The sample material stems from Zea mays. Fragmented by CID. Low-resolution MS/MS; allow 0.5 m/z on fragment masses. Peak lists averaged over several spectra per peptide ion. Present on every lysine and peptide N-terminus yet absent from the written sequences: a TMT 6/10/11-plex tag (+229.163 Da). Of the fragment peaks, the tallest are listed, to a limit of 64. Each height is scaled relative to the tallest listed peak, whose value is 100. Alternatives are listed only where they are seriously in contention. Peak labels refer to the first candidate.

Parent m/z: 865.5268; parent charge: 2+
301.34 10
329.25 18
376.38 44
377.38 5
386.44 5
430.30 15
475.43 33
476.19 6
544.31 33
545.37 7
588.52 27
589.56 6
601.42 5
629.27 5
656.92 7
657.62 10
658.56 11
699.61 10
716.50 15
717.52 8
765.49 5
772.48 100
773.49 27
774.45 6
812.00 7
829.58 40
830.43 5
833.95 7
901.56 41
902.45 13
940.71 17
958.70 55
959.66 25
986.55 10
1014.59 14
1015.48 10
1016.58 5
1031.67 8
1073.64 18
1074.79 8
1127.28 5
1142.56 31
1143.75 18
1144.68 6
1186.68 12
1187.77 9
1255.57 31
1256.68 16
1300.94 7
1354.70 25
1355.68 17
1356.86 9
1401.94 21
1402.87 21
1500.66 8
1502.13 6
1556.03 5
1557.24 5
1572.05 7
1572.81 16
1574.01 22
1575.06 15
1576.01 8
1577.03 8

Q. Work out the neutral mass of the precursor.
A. (m/z − 1.00728) × 2 = 1729.039 Da.

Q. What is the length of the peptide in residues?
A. A total of 11 residues.

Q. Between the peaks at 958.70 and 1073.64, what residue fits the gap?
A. Taking the difference yields 114.94, in agreement with aspartate (D), residue mass 115.03.

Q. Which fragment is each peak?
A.
* 376.38 = y1
* 475.43 = y2
* 588.52 = y3
* 716.50 = y4
* 829.58 = y5
* 958.70 = y6
* 1073.64 = y7
* 1186.68 = y8
* 1300.94 = y9
* 1401.94 = y10
* 329.25 = b1
* 430.30 = b2
* 544.31 = b3
* 657.62 = b4
* 772.48 = b5
* 901.56 = b6
* 1014.59 = b7
* 1142.56 = b8
* 1255.57 = b9
* 1354.70 = b10
* 699.61 = y4-NH3
* 940.71 = y6-H2O
* 301.34 = a1
* 629.27 = a4
* 986.55 = a7
* 377.38 = y1 13C
* 545.37 = b3 13C
* 589.56 = y3 13C
* 717.52 = y4 13C
* 773.49 = b5 13C
* 830.43 = y5 13C
* 902.45 = b6 13C
* 959.66 = y6 13C
* 1015.48 = b7 13C
* 1074.79 = y7 13C
* 1143.75 = b8 13C
* 1187.77 = y8 13C
* 1256.68 = b9 13C
* 1355.68 = b10 13C
* 1402.87 = y10 13C

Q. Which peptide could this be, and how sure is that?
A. VTNLDELQIVK
Confidence: 99%
Alternatives: none found